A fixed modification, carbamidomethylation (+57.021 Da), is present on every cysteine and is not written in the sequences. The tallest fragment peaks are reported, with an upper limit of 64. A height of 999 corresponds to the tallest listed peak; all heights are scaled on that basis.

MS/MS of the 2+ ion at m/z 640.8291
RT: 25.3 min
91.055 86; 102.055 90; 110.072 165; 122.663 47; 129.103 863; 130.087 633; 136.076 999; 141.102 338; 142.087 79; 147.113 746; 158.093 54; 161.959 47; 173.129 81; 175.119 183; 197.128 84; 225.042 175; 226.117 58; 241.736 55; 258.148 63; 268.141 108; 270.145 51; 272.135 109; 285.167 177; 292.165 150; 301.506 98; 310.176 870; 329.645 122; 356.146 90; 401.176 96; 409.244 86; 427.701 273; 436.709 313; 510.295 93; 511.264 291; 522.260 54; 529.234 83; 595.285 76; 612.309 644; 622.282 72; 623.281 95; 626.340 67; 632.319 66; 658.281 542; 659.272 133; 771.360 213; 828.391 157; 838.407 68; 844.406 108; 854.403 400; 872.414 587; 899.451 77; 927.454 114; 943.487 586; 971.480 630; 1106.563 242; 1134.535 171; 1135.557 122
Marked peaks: imm E = 102.055; y1-H2O = 129.103; y1-NH3 = 130.087; imm Y = 136.076; y1 = 147.113; b2 = 272.135; y2-H2O = 292.165; y2 = 310.176; b5^2+ = 329.645; b3 = 401.176; y3 = 409.244; b7-H2O^2+ = 427.701; b7^2+ = 436.709; y4 = 510.295; b4 = 529.234; parent-NH3^2+ = 632.319; b5 = 658.281; b6 = 771.360; b7-H2O = 854.403; b7 = 872.414; a8 = 943.487; b8 = 971.480; b9 = 1134.535
Candidate sequences:
  RDEQEITVYK (99%)
Mods: none
Chemical formula: C55H89N15O20
Theoretical neutral mass: 1279.6408 Da
Precursor mass error: +2.2 ppm
Backbone bonds with an ion: 8 of 9
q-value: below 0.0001
Neutral mass: 1279.644 Da

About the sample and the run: Sample origin: Streptomyces peucetius subsp. caesius. Proteins were cut into peptides with trypsin. Spectra were acquired by HCD fragmentation; the instrument was Q Exactive HF.